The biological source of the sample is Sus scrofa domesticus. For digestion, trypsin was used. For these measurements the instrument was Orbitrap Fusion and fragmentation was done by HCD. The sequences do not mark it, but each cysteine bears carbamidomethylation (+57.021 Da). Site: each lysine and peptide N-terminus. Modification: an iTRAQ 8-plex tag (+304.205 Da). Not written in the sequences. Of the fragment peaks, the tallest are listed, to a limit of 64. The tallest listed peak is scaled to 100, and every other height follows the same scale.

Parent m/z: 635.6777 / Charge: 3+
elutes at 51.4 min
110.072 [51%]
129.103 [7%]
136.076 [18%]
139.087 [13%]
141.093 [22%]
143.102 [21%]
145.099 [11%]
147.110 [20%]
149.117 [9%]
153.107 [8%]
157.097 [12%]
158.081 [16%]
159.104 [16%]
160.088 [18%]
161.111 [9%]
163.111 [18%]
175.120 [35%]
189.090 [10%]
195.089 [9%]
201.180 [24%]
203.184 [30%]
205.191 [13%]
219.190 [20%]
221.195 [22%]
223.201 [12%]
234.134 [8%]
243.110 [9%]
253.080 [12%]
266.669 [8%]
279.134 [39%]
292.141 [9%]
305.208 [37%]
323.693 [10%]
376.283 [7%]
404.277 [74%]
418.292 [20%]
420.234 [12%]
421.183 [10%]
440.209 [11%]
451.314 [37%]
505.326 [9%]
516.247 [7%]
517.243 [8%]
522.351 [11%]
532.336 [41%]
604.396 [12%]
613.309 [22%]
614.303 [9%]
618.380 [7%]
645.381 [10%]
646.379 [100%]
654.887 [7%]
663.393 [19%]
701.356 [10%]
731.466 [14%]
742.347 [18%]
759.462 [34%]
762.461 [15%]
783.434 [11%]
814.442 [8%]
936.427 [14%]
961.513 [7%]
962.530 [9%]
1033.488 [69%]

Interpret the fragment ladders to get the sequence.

Precursor m/z = 635.6777, charge = 3+, neutral mass = 1904.011 Da.

Take water plus a proton (19.018) as the start and read the y series from the C-terminus:
y1 175.120: +156.102 = R
y(n) 613.309: +438.189 = unidentified residues
y(n) 742.347: +129.038 = E
y(n) 936.427: +194.080 = perhaps G + H (order unknown)
y(n) 1033.488: +97.061 = P
Step from the final y ion to the whole peptide (MH+): 871.53 = unidentified residues

Take a proton (1.007) as the start and read the b series from the N-terminus:
b1 404.277: +403.270 = V with the terminal +304.21
b2 532.336: +128.059 = Q
b3 646.379: +114.043 = N
b4 759.462: +113.083 = L/I

Given the precursor mass, the b ion at 759.462 and the y ion at 1033.488 break bonds that are 113.08 apart: L/I

Together the steps give VQNLLP[194.080]E[438.189]R, with each open stretch written as its mass. Leu and Ile weigh the same, so both are written L.

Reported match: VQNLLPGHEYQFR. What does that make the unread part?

194.080: GH, 194.080 by calculation
438.189: YQF, 438.190 by calculation
The peptide's calculated mass is 1904.021 Da.

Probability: 0.99
Peak assignments: 110.072 is immonium H, 136.076 is immonium Y, 175.120 is y1, 292.141 is int. PGH, 376.283 is a1, 404.277 is b1, 421.183 is int. PGHE, 440.209 is y6++, 517.243 is y8++, 532.336 is b2, 613.309 is y4, 618.380 is a3, 646.379 is b3, 731.466 is a4, 742.347 is y5, 759.462 is b4, 936.427 is y7, 1033.488 is y8